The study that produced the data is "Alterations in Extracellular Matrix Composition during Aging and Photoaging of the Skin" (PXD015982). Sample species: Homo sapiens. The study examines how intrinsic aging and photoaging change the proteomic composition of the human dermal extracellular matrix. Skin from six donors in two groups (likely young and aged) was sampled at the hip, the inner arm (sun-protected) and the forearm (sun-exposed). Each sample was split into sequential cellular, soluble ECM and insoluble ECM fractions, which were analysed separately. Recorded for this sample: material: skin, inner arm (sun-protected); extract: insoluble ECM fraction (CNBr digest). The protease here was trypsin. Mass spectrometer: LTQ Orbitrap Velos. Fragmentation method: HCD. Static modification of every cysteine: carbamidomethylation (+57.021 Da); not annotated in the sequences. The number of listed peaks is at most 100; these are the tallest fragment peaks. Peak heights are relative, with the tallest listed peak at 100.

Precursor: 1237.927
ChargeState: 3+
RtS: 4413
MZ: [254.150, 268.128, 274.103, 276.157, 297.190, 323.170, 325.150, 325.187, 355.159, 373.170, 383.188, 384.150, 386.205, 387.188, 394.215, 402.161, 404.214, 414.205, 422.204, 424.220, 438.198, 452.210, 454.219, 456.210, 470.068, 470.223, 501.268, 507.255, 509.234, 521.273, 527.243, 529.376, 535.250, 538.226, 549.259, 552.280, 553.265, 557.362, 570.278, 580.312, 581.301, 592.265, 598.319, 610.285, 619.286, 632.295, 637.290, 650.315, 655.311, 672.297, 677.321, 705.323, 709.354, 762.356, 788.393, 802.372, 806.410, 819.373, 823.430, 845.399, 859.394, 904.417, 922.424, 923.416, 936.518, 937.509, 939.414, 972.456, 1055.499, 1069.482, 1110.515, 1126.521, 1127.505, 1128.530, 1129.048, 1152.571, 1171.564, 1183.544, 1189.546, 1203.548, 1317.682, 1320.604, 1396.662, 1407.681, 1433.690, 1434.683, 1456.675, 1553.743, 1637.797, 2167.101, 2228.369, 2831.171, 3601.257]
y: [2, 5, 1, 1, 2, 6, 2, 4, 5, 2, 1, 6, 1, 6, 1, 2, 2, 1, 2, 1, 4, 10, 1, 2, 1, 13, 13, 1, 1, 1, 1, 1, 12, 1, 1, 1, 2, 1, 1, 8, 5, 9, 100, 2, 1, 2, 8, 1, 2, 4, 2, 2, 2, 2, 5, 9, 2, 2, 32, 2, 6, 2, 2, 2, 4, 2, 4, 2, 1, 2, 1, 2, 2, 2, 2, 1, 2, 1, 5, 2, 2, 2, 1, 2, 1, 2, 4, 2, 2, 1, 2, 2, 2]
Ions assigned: 254.150 [GPV internal], 268.128 [GP[Oxidation]P internal], 274.103 [b3], 276.157 [y2], 323.170 [PQP internal], 325.150 [GP[Oxidation]PG internal], 325.187 [AGPV internal], 355.159 [PQE internal], 384.150 [b5-H2O], 386.205 [y3-H2O], 387.188 [y3-NH3], 402.161 [b5], 404.214 [y3], 422.204 [PGPP[Oxidation]G internal], 438.198 [P[Oxidation]GP[Oxidation]PG internal], 452.210 [PPQE internal], 501.268 [y4], 521.273 [PVGP[Oxidation]PG internal], 535.250 [P[Oxidation]PGPP[Oxidation]G internal], 580.312 [y5-H2O], 581.301 [y5-NH3], 598.319 [y5], 637.290 [b8-H2O], 655.311 [b8], 677.321 [PQPPQE internal], 709.354 [y6-NH3], 806.410 [y7-NH3], 823.430 [y7], 904.417 [b11-H2O], 922.424 [b11], 936.518 [y8], 1189.546 [b14], 1317.682 [y11], 1456.675 [b17], 1553.743 [b18]
Proposed peptide: TGDAGPVGP[Oxidation]PGPP[Oxidation]GP[Oxidation]PGPP[Oxidation]GPPSAGFDFSFLPQPPQEK
How sure: 10%
Other contenders: TGDAGPVGP[Oxidation]PGP[Oxidation]PGPP[Oxidation]GPP[Oxidation]GPPSAGFDFSFLPQPPQEK (prob. 10%); TGDAGPVGPP[Oxidation]GP[Oxidation]PGP[Oxidation]PGPP[Oxidation]GPPSAGFDFSFLPQPPQEK (prob. 10%); none of these (prob. 70%)
Neutral mass: 3710.759 Da